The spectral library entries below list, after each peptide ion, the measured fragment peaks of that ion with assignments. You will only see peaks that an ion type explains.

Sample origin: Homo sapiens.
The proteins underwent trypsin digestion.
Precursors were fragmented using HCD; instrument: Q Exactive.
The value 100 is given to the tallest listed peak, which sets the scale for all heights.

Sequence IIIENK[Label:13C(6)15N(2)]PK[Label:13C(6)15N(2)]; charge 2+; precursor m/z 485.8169
[102.055,3] imm E;[137.116,34] y1-H2O;[155.127,8] y1;[199.180,100] a2;[215.138,6] internal IE-CO;
[227.175,29] b2;[234.169,6] y2-H2O;[243.133,16] internal IE;[244.092,2] internal EN;[251.159,28] internal NK[Label:13C(6)15N(2)];
[252.180,15] y2;[357.176,12] internal IEN;[362.193,5] internal ENK[Label:13C(6)15N(2)]-H2O;[372.733,6] y6^2;[380.199,6] internal ENK[Label:13C(6)15N(2)];
[388.288,7] y3;[429.277,2] y7^2;[493.284,6] internal IENK[Label:13C(6)15N(2)];[502.329,13] y4;[613.362,6] y5-H2O;
[631.373,24] y5;[727.425,6] y6-NH3;[744.456,61] y6;[857.540,13] y7
Estimated probability: 99%